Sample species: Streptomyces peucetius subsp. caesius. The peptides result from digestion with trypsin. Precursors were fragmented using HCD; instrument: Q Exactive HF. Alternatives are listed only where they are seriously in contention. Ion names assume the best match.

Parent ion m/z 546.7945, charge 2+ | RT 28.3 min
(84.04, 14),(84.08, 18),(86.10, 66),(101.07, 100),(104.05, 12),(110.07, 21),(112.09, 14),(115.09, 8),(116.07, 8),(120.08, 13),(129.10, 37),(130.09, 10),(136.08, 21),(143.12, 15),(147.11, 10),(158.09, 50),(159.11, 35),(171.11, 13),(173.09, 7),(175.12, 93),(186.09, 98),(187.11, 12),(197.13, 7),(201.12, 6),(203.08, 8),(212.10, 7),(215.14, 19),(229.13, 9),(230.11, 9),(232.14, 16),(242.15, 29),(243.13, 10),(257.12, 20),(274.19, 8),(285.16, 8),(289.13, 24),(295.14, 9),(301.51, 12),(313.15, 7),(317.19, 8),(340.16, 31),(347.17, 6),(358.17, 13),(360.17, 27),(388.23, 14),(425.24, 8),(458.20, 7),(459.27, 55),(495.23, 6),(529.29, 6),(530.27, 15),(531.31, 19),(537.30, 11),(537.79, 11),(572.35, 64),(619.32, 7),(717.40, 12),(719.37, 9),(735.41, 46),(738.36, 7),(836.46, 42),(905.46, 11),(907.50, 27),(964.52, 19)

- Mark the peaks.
  86.10	imm. L/I
101.07	a1
112.09	imm. R-NH3
136.08	imm. Y
158.09	a2
173.09	int AT
175.12	y1
186.09	b2
212.10	int GAT-H2O
229.13	a3
230.11	int GAT
257.12	b3
285.16	int AAAA
317.19	y3
340.16	b4-H2O
358.17	b4
388.23	y4
459.27	y5
537.79	precursor-H2O 2+
572.35	y6
735.41	y7
836.46	y8
907.50	y9
964.52	y10

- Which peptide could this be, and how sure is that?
  1) (cam)-AGATYIAAAAR | 0.90

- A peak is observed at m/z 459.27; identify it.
  m/z 459.27, ion y5, the last 5 residues (AAAAR), charge 1+.

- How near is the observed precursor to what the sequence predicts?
  Since the calculated m/z is 546.7935, the error works out to +1.9 ppm.

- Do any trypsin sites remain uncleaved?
  Zero missed sites.